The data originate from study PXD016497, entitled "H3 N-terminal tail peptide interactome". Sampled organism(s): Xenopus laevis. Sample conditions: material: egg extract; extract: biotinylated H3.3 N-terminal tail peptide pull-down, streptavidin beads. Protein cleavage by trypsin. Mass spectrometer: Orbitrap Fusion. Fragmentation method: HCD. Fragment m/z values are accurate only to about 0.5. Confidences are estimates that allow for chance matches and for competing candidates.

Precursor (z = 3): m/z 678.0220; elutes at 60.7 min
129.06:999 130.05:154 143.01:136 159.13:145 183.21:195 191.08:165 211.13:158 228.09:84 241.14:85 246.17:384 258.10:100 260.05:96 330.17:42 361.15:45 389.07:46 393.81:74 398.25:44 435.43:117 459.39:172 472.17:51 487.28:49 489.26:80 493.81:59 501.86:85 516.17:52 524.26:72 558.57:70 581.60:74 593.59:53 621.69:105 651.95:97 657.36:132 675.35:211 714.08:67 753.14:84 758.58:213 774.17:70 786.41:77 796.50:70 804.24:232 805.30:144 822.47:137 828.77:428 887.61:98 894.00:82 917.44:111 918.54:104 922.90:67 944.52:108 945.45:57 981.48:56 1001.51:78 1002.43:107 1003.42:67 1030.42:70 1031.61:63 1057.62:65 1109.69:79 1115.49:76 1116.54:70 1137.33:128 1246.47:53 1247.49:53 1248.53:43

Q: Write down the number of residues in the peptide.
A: The peptide is 17 residues long.

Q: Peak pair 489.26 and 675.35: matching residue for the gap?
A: The spacing of 186.09 matches tryptophan (W), whose residue mass is 186.08.

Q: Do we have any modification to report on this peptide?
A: No, none.

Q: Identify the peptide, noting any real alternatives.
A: MQEKGVITDILEWKDAR
Conf.: 99%

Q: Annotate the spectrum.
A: 159.13 [imm(W)], 228.09 [y2-18], 246.17 [y2], 260.05 [b2], 389.07 [b3], 435.43 [b8-18^2], 459.39 [y7^2], 472.17 [y4-17], 489.26 [y4], 501.86 [b9^2], 657.36 [y5-18], 675.35 [y5], 758.58 [y13^2], 804.24 [y6], 805.30 [y6 13C], 822.47 [y14^2], 894.00 [b15^2], 917.44 [y7], 1002.43 [b9], 1003.42 [b9 13C], 1030.42 [y8], 1115.49 [b10], 1246.47 [y10]

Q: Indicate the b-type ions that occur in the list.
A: b2, b3, b9, b10 and b15.

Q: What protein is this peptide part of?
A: acetyl-CoA carboxylase (LOC108715603, A0A1L8HZX3), residues 2275 to 2291.

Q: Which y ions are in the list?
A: y2, y4, y5, y6, y7, y8, y10, y13 and y14.

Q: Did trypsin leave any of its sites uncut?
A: It contains 2, located after K4 and K14.